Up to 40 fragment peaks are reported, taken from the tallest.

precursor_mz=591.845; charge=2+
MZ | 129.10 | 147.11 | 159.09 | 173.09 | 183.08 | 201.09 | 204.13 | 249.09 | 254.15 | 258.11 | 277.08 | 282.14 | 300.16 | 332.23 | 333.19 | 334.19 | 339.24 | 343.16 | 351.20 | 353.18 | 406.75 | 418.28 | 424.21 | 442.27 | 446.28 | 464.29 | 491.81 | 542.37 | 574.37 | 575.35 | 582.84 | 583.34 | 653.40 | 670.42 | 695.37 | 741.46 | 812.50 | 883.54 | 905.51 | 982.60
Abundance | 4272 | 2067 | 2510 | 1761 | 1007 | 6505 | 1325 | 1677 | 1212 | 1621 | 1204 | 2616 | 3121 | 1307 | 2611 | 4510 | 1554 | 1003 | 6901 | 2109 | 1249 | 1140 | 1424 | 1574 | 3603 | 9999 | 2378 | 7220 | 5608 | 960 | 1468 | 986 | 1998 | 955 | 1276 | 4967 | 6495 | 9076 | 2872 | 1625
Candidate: EAVAAAQPLKGK (99%)
PTMs: none
Chemical formula: C52H91N15O16
Theoretical neutral mass: 1181.6768 Da
Matched intensity: 57%
Cleavages seen: 9 of 11
From protein: Thioredoxin domain (Amuc_1841, B2UN47)
Organism: Akkermansia muciniphila
Order not shown by the fragments: E1-A2, P8-L9
Labelled peaks: 129.10 y_1-18; 147.11 y_1; 173.09 a_2; 183.08 b_2-18; 201.09 b_2; 204.13 y_2; 282.14 b_3-18; 300.16 b_3; 332.23 y_3; 353.18 b_4-18; 406.75 y_8^2; 424.21 b_5-18; 442.27 y_9^2; 491.81 y_10^2; 542.37 y_5; 582.84 p-18^2; 583.34 p-17^2; 653.40 y_6-17; 670.42 y_6; 741.46 y_7; 812.50 y_8; 883.54 y_9; 982.60 y_10

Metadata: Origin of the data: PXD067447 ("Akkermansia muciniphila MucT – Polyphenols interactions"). Sample from Akkermansia muciniphila ATCC BAA-835. Experimental condition: strain: MucT (ATCC BAA-835); material: cells; medium: basal medium; treatment: vehicle control; time: 21 h. The peptides come from proteins digested with trypsin. Setup: Orbitrap Exploris 480, HCD.